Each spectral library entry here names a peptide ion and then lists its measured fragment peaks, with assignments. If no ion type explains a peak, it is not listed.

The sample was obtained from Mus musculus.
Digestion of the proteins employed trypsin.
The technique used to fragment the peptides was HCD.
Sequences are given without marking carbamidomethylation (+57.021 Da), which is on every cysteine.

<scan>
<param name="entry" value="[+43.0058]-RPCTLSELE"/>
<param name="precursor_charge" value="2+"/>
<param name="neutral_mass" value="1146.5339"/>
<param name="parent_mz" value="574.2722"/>
<msms>
<p mz="102.055" intensity="21" annotation="imm E"/>
<p mz="130.050" intensity="15" annotation="y1-H2O"/>
<p mz="148.060" intensity="44" annotation="y1"/>
<p mz="200.114" intensity="42" annotation="b1"/>
<p mz="261.144" intensity="28" annotation="y2"/>
<p mz="558.245" intensity="24" annotation="b4"/>
<p mz="671.330" intensity="17" annotation="b5"/>
<p mz="740.351" intensity="23" annotation="b6-H2O"/>
<p mz="758.367" intensity="33" annotation="b6"/>
<p mz="859.409" intensity="36" annotation="a7"/>
<p mz="870.378" intensity="20" annotation="b7-NH3"/>
<p mz="887.404" intensity="100" annotation="b7"/>
</msms>
</scan>
Chance of being right: 85%

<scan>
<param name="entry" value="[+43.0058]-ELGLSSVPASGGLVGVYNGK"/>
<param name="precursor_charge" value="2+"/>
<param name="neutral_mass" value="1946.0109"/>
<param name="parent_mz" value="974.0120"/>
<msms>
<p mz="129.102" intensity="4" annotation="y1-H2O"/>
<p mz="173.056" intensity="11" annotation="b1"/>
<p mz="204.134" intensity="4" annotation="y2"/>
<p mz="258.145" intensity="5" annotation="a2"/>
<p mz="286.140" intensity="16" annotation="b2"/>
<p mz="318.176" intensity="5" annotation="y3"/>
<p mz="325.150" intensity="4" annotation="b3-H2O"/>
<p mz="343.161" intensity="94" annotation="b3"/>
<p mz="371.228" intensity="6" annotation="internal LGLS"/>
<p mz="456.245" intensity="55" annotation="b4"/>
<p mz="481.240" intensity="14" annotation="y4"/>
<p mz="483.258" intensity="8" annotation="internal PASGGL"/>
<p mz="525.268" intensity="4" annotation="b5-H2O"/>
<p mz="543.278" intensity="11" annotation="b5"/>
<p mz="637.330" intensity="24" annotation="y6"/>
<p mz="711.368" intensity="4" annotation="b7-H2O"/>
<p mz="736.398" intensity="9" annotation="y7"/>
<p mz="963.523" intensity="7" annotation="y10"/>
<p mz="1050.556" intensity="9" annotation="y11"/>
<p mz="1200.634" intensity="5" annotation="y13-H2O"/>
<p mz="1201.623" intensity="12" annotation="y13-NH3"/>
<p mz="1218.649" intensity="100" annotation="y13"/>
<p mz="1317.714" intensity="6" annotation="y14"/>
<p mz="1404.750" intensity="7" annotation="y15"/>
<p mz="1491.779" intensity="7" annotation="y16"/>
</msms>
</scan>
Chance of being right: 90%